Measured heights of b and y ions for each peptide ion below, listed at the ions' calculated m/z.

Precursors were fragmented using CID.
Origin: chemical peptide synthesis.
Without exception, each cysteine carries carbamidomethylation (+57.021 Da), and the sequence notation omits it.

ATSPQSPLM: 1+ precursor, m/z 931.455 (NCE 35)
263.142 1 y2
357.177 1 b4
360.195 7 y3
447.227 14 y4
485.235 3 b5
572.267 33 b6
575.286 2 y5
669.320 2 b7
672.339 100 y6
759.371 60 y7
782.404 37 b8
860.418 1 y8

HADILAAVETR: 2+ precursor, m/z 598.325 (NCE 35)
175.119 5 y1
209.103 32 b2
276.167 34 y2
288.161 4 y5++
311.171 11 b6++
324.130 20 b3
396.224 4 b8++
405.209 13 y3
437.214 44 b4
494.277 2 y9++
504.278 17 y4
511.269 7 b10++
550.298 35 b5
575.315 43 y5
621.336 23 b6
646.352 58 y6
692.373 16 b7
759.436 76 y7
791.441 17 b8
872.520 38 y8
920.484 25 b9
987.547 100 y9
1021.531 4 b10
1058.584 36 y10

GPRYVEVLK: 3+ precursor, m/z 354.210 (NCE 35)
147.113 19 y1
155.081 2 b2
156.095 1 b3++
180.136 5 y3++
237.627 2 b4++
244.658 4 y4++
260.197 21 y2
287.161 56 b5++
294.192 6 y5++
311.183 2 b3
359.265 21 y3
375.723 1 y6++
401.216 14 b7++
453.774 20 y7++
457.758 3 b8++
474.246 8 b4
488.308 100 y4
502.300 3 y8++
573.314 14 b5
587.376 3 y5
702.357 7 b6
801.425 1 b7

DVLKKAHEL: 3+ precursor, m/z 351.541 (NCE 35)
132.102 2 y1
215.103 8 b2
228.644 1 b4++
235.124 1 y4++
261.145 1 y2
292.692 1 b5++
299.171 1 y5++
328.187 1 b3
328.211 1 b6++
363.219 7 y6++
396.740 12 b7++
398.203 1 y3
419.761 100 y7++
456.282 1 b4
461.261 13 b8++
469.241 6 y4
469.295 6 y8++
584.377 1 b5
597.336 4 y5
655.414 1 b6
725.430 1 y6
792.473 1 b7

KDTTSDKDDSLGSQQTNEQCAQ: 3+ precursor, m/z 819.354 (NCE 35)
244.129 1 b2
267.132 1 b5++
345.177 1 b3
378.144 4 y3
446.206 2 b8++
446.225 2 b4
503.720 5 b9++
506.203 3 y4
533.257 2 b5
547.236 3 b10++
603.778 20 b11++
632.289 8 b12++
635.245 2 y5
648.284 4 b6
675.805 4 b13++
739.834 24 b14++
749.288 5 y6
776.378 3 b7
803.863 20 b15++
850.336 7 y7
854.387 8 b16++
891.405 1 b8
904.889 2 y16++
911.409 11 b17++
962.403 1 y17++
975.930 19 b18++
978.395 9 y8
1005.919 2 y18++
1006.432 3 b9
1039.959 18 b19++
1093.464 1 b10
1106.453 5 y9
1119.974 41 b20++
1155.493 100 b21++
1164.480 1 y21++
1193.485 3 y10
1206.548 1 b11
1250.507 10 y11
1263.570 1 b12
1350.602 1 b13
1363.591 2 y12
1450.623 2 y13
1565.650 1 y14
1680.677 1 y15
1707.767 1 b16

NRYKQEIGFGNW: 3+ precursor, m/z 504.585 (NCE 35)
205.097 7 y1
271.151 2 b2
281.658 1 b4++
319.140 1 y2
345.688 1 b5++
376.162 2 y3
410.209 4 b6++
434.215 1 b3
466.751 13 b7++
523.230 1 y4
539.769 1 y9++
562.310 5 b4
568.796 14 b9++
580.251 2 y5
597.307 5 b10++
621.301 1 y10++
654.328 100 b11++
690.368 3 b5
693.336 1 y6
699.352 2 y11++
819.411 1 b6
822.378 1 y7
932.495 1 b7
950.437 1 y8
989.516 1 b8
1136.585 1 b9
1193.606 1 b10

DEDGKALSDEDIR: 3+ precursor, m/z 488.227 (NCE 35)
175.119 2 y1
202.119 1 y3++
245.077 29 b2
266.640 1 y4++
273.114 1 b5++
288.203 24 y2
308.632 1 b6++
324.153 6 y5++
360.104 5 b3
365.174 3 b7++
367.669 9 y6++
403.230 7 y3
408.690 3 b8++
417.125 1 b4
424.211 2 y7++
459.730 3 y8++
466.204 6 b9++
523.777 2 y9++
530.725 3 b10++
532.273 8 y4
545.220 1 b5
552.288 16 y10++
588.239 14 b11++
609.802 100 y11++
616.257 3 b6
644.781 1 b12++
647.299 8 y5
674.323 1 y12++
729.341 8 b7
734.332 9 y6
816.373 4 b8
847.416 1 y7
918.453 1 y8
931.400 6 b9
1060.443 1 b10
1175.470 1 b11